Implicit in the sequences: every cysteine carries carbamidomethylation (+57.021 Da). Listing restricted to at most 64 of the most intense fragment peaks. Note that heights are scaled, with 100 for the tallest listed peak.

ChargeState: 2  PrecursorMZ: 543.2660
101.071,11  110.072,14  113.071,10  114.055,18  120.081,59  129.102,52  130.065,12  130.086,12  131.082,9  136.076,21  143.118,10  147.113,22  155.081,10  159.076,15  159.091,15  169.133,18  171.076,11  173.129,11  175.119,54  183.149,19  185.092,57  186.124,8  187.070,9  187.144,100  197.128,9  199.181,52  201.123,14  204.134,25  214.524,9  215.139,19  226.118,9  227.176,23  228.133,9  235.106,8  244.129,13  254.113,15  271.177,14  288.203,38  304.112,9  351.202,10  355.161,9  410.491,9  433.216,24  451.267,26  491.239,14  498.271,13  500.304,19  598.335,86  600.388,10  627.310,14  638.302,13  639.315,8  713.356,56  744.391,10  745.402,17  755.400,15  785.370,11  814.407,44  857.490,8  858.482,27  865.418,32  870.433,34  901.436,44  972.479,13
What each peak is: b1 114.055 | immonium F 120.081 | internal AS-CO 131.082 | immonium Y 136.076 | internal AS 159.076 | y1 175.119 | b2 185.092 | a3 244.129 | b3-H2O 254.113 | y2-NH3 271.177 | y2 288.203 | internal STD 304.112 | b4-H2O 355.161 | y3 451.267 | y4 598.335 | y5 713.356 | y6 814.407 | y7 901.436 | y8 972.479
Best match: [Acetyl]-AASTDFYLR, confident, 99%
Elemental formula: C49H72N12O16; Precursor mass error: -1.4 ppm; Matched intensity: 43%; Backbone bonds with an ion: 8 of 8; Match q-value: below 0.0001; Source protein: Mago nashi (DPMN_055210, A0A9D4CPJ9)

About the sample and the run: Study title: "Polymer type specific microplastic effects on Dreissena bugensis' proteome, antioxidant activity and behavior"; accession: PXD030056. Sample species: Dreissena rostriformis bugensis. Experimental condition: material: digestive gland. Proteolysis was carried out with trypsin. These spectra were measured on Q Exactive HF-X.